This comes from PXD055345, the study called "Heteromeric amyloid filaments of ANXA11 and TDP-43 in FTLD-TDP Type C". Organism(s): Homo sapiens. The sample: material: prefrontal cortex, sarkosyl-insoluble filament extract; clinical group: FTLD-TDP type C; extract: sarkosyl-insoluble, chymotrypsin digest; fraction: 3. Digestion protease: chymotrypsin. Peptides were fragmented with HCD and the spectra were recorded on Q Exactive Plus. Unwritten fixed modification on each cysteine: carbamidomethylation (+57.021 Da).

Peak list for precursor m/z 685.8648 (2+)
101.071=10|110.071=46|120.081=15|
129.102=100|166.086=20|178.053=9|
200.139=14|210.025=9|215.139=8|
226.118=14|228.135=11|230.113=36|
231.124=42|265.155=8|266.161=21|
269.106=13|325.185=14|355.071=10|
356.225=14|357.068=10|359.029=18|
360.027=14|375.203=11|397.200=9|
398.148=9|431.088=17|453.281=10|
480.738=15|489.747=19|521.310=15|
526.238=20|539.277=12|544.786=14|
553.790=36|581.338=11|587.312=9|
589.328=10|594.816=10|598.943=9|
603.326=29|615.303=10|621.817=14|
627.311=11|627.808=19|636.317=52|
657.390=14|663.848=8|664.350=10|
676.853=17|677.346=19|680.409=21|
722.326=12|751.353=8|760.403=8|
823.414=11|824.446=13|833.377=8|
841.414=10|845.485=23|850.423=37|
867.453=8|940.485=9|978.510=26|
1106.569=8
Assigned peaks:
y1 +F 166.086
y2 +V 265.155
y4 +KQ 521.310
y7 +PQV 845.485
y10++ +HME 621.817
b2 +KH 266.161
b3 +M 397.200
b4 +E 526.238
b6 +PQ 751.353
b7 +V 850.423
b8 +K 978.510
b9 +Q 1106.569
b9++ 553.790
b10++ +V 603.326
y3-H2O 375.203
b9-H2O++ 544.786
b10-NH3++ 594.816
parent-H2O++ 676.853
parent-NH3++ 677.346
internal PQV 325.185
internal QVK 356.225
internal HME 398.148
internal PQVK 453.281
internal PQVKQ 581.338
internal PQVKQV 680.409
imm(Q) 101.071
imm(H) 110.071
imm(F) 120.081
Top candidate: KHMEPQVKQVF
How sure: firm, 99%
Calculated mass: 1369.7176 Da | Share of listed intensity explained: 45% | Backbone bonds with an ion: 9 of 10 | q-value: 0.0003 | From protein: Mitochondrial import inner membrane translocase subunit TIM14 (DNAJC19, Q96DA6) | Residues: 27-37